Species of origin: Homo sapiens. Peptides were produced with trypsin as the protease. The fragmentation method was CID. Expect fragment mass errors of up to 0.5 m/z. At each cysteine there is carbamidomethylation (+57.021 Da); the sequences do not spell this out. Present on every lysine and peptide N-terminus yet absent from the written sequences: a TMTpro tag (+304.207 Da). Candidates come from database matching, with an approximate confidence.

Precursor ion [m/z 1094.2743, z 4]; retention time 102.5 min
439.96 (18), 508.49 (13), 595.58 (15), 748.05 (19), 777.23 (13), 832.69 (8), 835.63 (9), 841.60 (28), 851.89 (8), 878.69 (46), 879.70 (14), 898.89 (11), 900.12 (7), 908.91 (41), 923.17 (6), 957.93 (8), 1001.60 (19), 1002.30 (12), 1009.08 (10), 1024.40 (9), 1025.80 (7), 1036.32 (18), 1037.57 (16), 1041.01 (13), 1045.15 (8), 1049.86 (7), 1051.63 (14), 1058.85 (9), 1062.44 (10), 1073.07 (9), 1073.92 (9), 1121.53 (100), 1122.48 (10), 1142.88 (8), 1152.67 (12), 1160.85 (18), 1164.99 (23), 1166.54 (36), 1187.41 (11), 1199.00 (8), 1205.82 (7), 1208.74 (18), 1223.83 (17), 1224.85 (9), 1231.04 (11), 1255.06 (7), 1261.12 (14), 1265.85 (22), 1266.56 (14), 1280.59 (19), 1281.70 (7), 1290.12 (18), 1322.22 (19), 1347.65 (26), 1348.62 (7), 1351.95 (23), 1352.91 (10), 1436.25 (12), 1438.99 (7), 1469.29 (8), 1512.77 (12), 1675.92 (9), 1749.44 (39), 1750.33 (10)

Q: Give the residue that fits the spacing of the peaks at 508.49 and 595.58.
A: The distance between the peaks is 87.09, which fits the residue mass of serine (S), 87.03.

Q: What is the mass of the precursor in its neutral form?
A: Neutral mass: 4373.068 Da; formula: (m/z − 1.00728) × 4.

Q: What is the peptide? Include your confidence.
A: QCLEDSDAGASNEYDSSPAAWNKEDFPWSGK [99%]

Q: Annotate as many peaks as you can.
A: 439.96 -> y5(2+) | 508.49 -> y2 | 595.58 -> y3 | 777.23 -> y15(3+) or b12(2+) | 835.63 -> b4 | 851.89 -> y9(2+) | 878.69 -> y5 | 879.70 -> y5 13C | 898.89 -> y18(3+) | 908.91 -> y10(2+) | 923.17 -> b14(2+) | 1024.40 -> b16(2+) | 1025.80 -> y6 | 1051.63 -> y23(3+) | 1058.85 -> b17-H2O(2+) | 1073.07 -> y13(2+) | 1121.53 -> y14(2+) | 1152.67 -> b7 | 1164.99 -> y15(2+) | 1187.41 -> b20(2+) | 1205.82 -> b8-H2O | 1223.83 -> b8 or y28(3+) | 1265.85 -> y17(2+) | 1347.65 -> y18(2+) | 1351.95 -> b10 | 1352.91 -> b10 13C | 1438.99 -> b11

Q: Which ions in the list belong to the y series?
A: y2, y3, y5, y6, y9, y10, y13, y14, y15, y17, y18 and y23.

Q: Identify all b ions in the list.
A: b4, b7, b10, b11, b14, b16 and b20.